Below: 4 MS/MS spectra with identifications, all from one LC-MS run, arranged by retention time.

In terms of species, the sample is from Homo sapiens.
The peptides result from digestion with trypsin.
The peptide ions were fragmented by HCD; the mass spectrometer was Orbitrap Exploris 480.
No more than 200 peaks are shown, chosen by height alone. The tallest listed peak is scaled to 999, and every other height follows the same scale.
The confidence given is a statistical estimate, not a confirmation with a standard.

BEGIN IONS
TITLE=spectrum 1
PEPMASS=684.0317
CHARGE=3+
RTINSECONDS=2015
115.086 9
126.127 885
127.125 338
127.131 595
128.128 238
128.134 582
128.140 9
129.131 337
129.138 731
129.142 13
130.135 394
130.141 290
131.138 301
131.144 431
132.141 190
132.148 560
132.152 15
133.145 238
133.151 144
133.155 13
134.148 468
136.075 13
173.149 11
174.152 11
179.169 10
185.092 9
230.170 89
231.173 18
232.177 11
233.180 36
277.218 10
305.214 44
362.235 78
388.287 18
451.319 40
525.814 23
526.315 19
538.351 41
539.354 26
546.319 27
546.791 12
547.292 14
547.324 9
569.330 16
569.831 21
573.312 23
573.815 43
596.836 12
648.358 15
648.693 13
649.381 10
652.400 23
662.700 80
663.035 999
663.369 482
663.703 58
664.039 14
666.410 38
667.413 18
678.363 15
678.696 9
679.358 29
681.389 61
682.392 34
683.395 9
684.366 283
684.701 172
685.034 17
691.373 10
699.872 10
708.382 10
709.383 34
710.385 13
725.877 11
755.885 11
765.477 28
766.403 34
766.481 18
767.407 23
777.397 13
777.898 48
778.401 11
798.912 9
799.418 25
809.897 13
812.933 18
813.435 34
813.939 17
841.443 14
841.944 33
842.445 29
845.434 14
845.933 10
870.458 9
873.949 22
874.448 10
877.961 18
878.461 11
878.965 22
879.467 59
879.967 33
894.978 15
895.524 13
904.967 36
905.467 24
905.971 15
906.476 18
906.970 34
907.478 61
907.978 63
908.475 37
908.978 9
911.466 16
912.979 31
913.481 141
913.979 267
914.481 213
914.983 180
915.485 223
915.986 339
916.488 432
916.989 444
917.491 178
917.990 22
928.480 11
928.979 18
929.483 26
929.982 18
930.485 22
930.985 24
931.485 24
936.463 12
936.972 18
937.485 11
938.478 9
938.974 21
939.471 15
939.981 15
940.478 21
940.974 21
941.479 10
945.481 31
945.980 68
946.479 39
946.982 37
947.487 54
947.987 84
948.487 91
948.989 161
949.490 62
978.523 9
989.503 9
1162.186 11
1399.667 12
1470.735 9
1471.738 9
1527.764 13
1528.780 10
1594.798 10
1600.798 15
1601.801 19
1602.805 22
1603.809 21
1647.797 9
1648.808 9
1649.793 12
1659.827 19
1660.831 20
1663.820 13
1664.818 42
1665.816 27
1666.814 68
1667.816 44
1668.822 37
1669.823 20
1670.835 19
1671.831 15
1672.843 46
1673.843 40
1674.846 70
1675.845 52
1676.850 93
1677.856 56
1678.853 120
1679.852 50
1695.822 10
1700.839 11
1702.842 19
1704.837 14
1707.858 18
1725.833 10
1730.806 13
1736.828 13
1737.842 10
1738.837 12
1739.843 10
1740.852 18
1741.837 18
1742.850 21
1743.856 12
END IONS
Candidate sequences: {"[TMTpro]-GPSYGM[Oxidation]SREVQSK[TMTpro]": 0.90}
Chemical formula: C75[13C]14H146N20[15N]4O28S | Mass error: -3.8 ppm | Precursor neutral mass: 2049.073 Da
Peak annotations: 126.127 (reporter ion); 129.138 (reporter ion); 127.131 (reporter ion); 128.134 (reporter ion); 132.148 (reporter ion); 134.148 (reporter ion); 131.144 (reporter ion); 130.135 (reporter ion); 127.125 (reporter ion); 129.131 (reporter ion); 131.138 (reporter ion); 130.141 (reporter ion); 128.128 (reporter ion); 133.145 (reporter ion); 132.141 (reporter ion); 133.151 (reporter ion); 662.700 (precursor-CH4SO^3+); 362.235 (b(1)); 681.389 (a(4)); 305.214 (whole tag); 538.351 (y(2)); 451.319 (y(1)); 666.410 (y(3)); 766.403 (b(5)); 682.392 (a(4) isotope); 709.383 (b(4)); 765.477 (y(4)); 546.319 (b(3)); 539.354 (y(2) isotope); 767.407 (b(5) isotope); 525.814 (y(6)^2+); 569.831 (y(7)^2+ isotope); 526.315 (y(6)^2+ isotope); 766.481 (y(4) isotope); 667.413 (y(3) isotope); 569.330 (y(7)^2+); 132.152 (reporter ion); 678.363 (precursor-NH3^3+); 129.142 (reporter ion); 133.155 (reporter ion); 710.385 (b(4) isotope); 136.075 (imm. Y); 691.373 (b(4)-H2O); 649.381 (y(3)-NH3); 547.324 (b(3) isotope); 678.696 (precursor-NH3^3+ isotope); 128.140 (reporter ion); 683.395 (a(4) 2nd isotope)

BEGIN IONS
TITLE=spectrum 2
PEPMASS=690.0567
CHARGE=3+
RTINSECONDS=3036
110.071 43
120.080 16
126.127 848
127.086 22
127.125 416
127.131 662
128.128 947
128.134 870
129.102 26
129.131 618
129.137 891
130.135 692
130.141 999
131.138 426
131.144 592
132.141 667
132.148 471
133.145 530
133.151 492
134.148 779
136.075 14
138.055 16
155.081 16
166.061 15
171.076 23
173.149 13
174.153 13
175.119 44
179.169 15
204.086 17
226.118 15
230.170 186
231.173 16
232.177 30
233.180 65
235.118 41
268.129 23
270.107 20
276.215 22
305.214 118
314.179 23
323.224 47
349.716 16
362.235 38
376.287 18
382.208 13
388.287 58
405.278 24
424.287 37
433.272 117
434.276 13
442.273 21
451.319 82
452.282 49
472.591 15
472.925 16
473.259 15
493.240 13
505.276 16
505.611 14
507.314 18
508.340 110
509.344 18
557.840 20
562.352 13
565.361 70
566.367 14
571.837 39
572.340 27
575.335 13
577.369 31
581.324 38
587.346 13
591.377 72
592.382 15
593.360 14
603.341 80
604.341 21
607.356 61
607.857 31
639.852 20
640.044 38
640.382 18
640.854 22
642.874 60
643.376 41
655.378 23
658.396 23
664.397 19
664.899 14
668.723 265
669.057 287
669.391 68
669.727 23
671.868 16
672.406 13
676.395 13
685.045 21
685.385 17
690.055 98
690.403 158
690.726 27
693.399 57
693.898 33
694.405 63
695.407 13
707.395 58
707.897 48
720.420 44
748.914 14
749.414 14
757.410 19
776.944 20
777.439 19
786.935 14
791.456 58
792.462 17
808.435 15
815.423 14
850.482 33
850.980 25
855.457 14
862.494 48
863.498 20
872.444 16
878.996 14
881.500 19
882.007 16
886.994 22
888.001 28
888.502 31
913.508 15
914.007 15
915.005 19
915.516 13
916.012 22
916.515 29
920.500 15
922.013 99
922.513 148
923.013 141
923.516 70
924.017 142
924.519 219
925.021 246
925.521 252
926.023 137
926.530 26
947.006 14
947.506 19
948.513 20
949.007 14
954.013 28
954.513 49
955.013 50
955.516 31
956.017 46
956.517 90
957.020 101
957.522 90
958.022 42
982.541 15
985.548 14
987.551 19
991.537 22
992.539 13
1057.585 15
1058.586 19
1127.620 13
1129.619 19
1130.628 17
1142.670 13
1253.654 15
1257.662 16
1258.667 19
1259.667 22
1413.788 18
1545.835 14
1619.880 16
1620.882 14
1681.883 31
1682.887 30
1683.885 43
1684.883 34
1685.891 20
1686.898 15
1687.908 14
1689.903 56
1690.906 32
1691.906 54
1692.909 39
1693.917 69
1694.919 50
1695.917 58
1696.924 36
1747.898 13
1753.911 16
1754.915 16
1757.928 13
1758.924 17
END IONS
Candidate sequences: {"[TMTpro]-FEK[TMTpro]EAAEM[Oxidation]GK[TMTpro]": 0.90}
Chemical formula: C73[13C]21H153N15[15N]6O27S | Mass error: -0.5 ppm | Precursor neutral mass: 2067.148 Da
Peak annotations: 130.141 (reporter ion); 128.128 (reporter ion); 129.137 (reporter ion); 128.134 (reporter ion); 126.127 (reporter ion); 134.148 (reporter ion); 130.135 (reporter ion); 132.141 (reporter ion); 127.131 (reporter ion); 129.131 (reporter ion); 131.144 (reporter ion); 133.145 (reporter ion); 133.151 (reporter ion); 132.148 (reporter ion); 131.138 (reporter ion); 127.125 (reporter ion); 669.057 (precursor-CH4SO^3+ isotope); 668.723 (precursor-CH4SO^3+); 305.214 (whole tag); 508.340 (y(2)); 690.055 (precursor^3+); 451.319 (y(1)); 591.377 (y(3)-CH4SO); 669.391 (precursor-CH4SO^3+ 2nd isotope); 607.356 (b(5)^2+); 642.874 (b(6)^2+); 791.456 (y(5)-CH4SO); 707.395 (b(7)^2+); 452.282 (b(1)); 707.897 (b(7)^2+ isotope); 862.494 (y(6)-CH4SO); 720.420 (y(4)-CH4SO); 643.376 (b(6)^2+ isotope); 571.837 (b(4)^2+); 581.324 (b(2)); 424.287 (a(1)); 607.857 (b(5)^2+ isotope); 572.340 (b(4)^2+ isotope); 655.378 (y(3)); 669.727 (precursor-CH4SO^3+ 3rd isotope); 991.537 (y(7)-CH4SO); 863.498 (y(6)-CH4SO isotope); 507.314 (b(3)^2+); 1413.788 (b(7)); 509.344 (y(2) isotope); 792.462 (y(5)-CH4SO isotope); 120.080 (imm. F); 592.382 (y(3)-CH4SO isotope); 855.457 (y(5)); 1142.670 (b(4)); 992.539 (y(7)-CH4SO isotope)

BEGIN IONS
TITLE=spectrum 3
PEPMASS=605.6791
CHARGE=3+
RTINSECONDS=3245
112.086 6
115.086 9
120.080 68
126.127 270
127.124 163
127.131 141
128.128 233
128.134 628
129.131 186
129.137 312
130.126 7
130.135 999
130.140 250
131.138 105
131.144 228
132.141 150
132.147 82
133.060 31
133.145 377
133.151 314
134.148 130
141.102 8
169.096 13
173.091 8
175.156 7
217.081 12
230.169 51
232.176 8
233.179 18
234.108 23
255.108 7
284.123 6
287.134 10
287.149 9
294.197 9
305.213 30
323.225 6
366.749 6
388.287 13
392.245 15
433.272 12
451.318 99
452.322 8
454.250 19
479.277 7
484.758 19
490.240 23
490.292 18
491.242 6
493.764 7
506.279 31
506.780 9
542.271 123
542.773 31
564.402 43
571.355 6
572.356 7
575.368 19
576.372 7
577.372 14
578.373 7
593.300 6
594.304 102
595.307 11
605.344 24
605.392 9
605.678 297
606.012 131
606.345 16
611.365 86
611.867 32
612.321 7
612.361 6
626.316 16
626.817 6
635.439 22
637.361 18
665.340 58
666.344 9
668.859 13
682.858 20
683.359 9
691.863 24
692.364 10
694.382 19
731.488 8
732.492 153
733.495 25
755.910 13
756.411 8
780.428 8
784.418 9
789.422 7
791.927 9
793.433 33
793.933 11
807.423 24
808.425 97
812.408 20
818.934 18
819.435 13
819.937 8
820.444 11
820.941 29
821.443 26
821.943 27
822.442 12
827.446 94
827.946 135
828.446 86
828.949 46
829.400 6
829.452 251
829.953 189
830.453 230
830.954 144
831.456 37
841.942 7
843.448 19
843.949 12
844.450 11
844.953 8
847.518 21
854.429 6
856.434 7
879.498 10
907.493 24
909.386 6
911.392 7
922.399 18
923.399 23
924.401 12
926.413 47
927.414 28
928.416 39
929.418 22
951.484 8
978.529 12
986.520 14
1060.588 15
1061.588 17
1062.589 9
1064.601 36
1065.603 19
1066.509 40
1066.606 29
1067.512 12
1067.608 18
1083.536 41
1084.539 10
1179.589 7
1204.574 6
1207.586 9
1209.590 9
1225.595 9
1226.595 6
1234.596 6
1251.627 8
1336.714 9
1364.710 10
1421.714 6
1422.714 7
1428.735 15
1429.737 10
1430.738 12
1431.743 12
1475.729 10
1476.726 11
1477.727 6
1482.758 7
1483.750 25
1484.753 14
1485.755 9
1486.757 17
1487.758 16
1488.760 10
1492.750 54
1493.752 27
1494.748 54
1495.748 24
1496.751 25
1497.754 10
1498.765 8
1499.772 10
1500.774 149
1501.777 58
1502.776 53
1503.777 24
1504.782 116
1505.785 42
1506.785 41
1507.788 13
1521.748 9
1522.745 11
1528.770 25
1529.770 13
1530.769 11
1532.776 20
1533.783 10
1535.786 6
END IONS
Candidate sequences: {"[TMTpro]-SSDAFRDPAIK[TMTpro]": 0.99}
Chemical formula: C68[13C]14H133N17[15N]4O24 | Mass error: -1.6 ppm | Precursor neutral mass: 1814.015 Da
Peak annotations: 130.135 (reporter ion); 128.134 (reporter ion); 133.145 (reporter ion); 133.151 (reporter ion); 129.137 (reporter ion); 605.678 (precursor^3+); 126.127 (reporter ion); 130.140 (reporter ion); 128.128 (reporter ion); 131.144 (reporter ion); 129.131 (reporter ion); 127.124 (reporter ion); 732.492 (y(4)); 132.141 (reporter ion); 127.131 (reporter ion); 606.012 (precursor^3+ isotope); 134.148 (reporter ion); 542.271 (b(7)^2+); 131.138 (reporter ion); 594.304 (b(3)); 451.318 (y(1)); 611.365 (y(8)^2+); 132.147 (reporter ion); 120.080 (imm. F); 665.340 (b(4)); 564.402 (y(2)); 1083.536 (b(7)); 1066.509 (b(7)-NH3); 611.867 (y(8)^2+ isotope); 542.773 (b(7)^2+ isotope); 305.213 (whole tag); 733.495 (y(4) isotope); 490.240 (internal DAFR); 635.439 (y(3)); 847.518 (y(5)); 812.408 (b(5)); 682.858 (b(10)^2+); 484.758 (b(6)^2+); 606.345 (precursor^3+ 2nd isotope); 626.316 (b(9)^2+); 392.245 (b(1)); 1067.512 (b(7)-NH3 isotope); 595.307 (b(3) isotope); 1364.710 (b(10)); 1084.539 (b(7) isotope); 666.344 (b(4) isotope); 683.359 (b(10)^2+ isotope); 1336.714 (a(10)); 784.418 (a(5)); 951.484 (b(6)-NH3); 452.322 (y(1) isotope); 1251.627 (b(9)); 479.277 (b(2)); 112.086 (imm. R-NH3); 366.749 (y(4)^2+); 284.123 (internal DPA); 1234.596 (b(9)-NH3); 626.817 (b(9)^2+ isotope); 491.242 (internal DAFR isotope)

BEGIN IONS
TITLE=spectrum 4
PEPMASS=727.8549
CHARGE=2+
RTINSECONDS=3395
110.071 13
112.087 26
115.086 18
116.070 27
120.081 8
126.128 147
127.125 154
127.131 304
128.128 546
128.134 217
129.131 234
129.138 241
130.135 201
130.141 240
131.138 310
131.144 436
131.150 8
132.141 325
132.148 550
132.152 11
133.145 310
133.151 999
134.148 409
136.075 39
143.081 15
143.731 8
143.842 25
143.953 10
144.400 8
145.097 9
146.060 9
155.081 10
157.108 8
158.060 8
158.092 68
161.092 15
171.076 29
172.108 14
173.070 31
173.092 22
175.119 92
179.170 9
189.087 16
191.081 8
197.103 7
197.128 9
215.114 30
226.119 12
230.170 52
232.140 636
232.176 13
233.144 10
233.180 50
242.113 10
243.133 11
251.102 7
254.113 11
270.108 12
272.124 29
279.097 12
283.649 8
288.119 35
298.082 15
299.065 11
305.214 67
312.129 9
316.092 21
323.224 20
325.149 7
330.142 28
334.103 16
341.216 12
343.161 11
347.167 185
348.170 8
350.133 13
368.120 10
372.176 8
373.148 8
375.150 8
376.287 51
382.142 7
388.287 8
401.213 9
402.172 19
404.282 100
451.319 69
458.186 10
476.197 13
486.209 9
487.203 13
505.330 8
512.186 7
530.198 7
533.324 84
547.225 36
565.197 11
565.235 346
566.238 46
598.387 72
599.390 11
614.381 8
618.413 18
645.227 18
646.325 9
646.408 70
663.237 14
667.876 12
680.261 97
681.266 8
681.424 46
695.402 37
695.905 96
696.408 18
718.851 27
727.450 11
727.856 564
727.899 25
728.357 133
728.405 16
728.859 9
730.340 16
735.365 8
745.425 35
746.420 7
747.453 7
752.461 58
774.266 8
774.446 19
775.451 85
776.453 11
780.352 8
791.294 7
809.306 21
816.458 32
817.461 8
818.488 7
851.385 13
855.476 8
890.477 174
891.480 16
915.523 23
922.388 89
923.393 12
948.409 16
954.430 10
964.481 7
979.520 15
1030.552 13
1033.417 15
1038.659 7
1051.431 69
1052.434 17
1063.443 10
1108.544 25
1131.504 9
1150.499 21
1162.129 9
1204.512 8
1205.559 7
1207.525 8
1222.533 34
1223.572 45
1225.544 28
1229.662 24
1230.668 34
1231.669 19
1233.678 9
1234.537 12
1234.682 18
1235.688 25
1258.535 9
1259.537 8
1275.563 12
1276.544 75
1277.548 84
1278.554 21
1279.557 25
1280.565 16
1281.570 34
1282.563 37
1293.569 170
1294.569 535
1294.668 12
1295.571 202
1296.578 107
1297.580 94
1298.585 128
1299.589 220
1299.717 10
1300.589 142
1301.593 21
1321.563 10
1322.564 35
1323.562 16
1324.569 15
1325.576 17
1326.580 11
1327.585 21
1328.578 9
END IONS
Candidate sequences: {"[TMTpro]-VELQC[Carbamidomethyl]EC[Carbamidomethyl]GR": 0.95}
Chemical formula: C52[13C]7H100N16[15N]2O20S2 | Mass error: -1.8 ppm | Precursor neutral mass: 1453.695 Da
Peak annotations: 133.151 (reporter ion); 232.140 (y(2)); 727.856 (precursor^2+); 132.148 (reporter ion); 128.128 (reporter ion); 131.144 (reporter ion); 134.148 (reporter ion); 132.141 (reporter ion); 131.138 (reporter ion); 133.145 (reporter ion); 127.131 (reporter ion); 129.138 (reporter ion); 130.141 (reporter ion); 129.131 (reporter ion); 128.134 (reporter ion); 130.135 (reporter ion); 127.125 (reporter ion); 126.128 (reporter ion); 728.357 (precursor^2+ isotope); 404.282 (b(1)); 175.119 (y(1)); 922.388 (y(7)); 533.324 (b(2)); 646.408 (b(3)); 1051.431 (y(8)); 158.092 (y(1)-NH3); 305.214 (whole tag); 376.287 (a(1)); 1223.572 (b(7)); 215.114 (y(2)-NH3); 718.851 (precursor-H2O^2+); 112.087 (imm. R-NH3); 809.306 (y(6)); 618.413 (a(3)); 1052.434 (y(8) isotope); 1033.417 (y(8)-H2O); 663.237 (y(5)-H2O); 923.393 (y(7) isotope); 132.152 (reporter ion); 233.144 (y(2) isotope); 728.859 (precursor^2+ 2nd isotope); 157.108 (y(1)-H2O); 131.150 (reporter ion); 505.330 (a(2)); 1205.559 (b(7)-H2O); 791.294 (y(6)-H2O)